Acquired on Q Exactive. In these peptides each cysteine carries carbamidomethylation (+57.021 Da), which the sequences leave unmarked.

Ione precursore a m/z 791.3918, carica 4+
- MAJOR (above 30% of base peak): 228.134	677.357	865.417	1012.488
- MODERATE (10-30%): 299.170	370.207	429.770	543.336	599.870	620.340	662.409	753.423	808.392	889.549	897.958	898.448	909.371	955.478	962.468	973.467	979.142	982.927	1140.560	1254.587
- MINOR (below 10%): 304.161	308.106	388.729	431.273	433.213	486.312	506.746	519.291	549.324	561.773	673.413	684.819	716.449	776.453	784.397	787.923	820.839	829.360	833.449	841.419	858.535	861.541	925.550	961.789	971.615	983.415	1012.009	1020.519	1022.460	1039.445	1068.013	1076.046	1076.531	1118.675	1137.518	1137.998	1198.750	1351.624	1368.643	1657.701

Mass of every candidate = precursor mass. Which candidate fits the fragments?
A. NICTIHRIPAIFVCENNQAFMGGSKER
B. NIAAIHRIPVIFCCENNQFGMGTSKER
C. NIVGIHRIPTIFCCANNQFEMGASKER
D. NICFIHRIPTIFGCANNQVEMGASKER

Pick B, NIAAIHRIPVIFCCENNQFGMGTSKER. Matched b and y ion counts: 4 for A, 36 for B, 5 for C and 5 for D.

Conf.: near certain
Ion assignments:
304.16  y2
519.29  y4
677.36  y6
808.39  y7
865.42  y8
433.21  y8++
1012.49  y9
506.75  y9++
1140.56  y10
1254.59  y11
1368.64  y12
684.82  y12++
1657.70  y14
829.36  y14++
909.37  y15++
982.93  y16++
1039.45  y17++
1137.52  y19++
955.48  y24+++
979.14  y25+++
228.13  b2
299.17  b3
370.21  b4
620.34  b6
776.45  b7
388.73  b7++
889.55  b8
543.34  b10++
1198.75  b11
599.87  b11++
673.41  b12++
753.42  b13++
833.45  b14++
897.96  b15++
1012.01  b17++
1076.05  b18++
561.77  y10-H2O++
1351.62  y12-NH3
820.84  y14-NH3++
861.54  a8
308.11  int(FC)
898.45  b15++ isotope
983.42  y16++ isotope
1076.53  b18++ isotope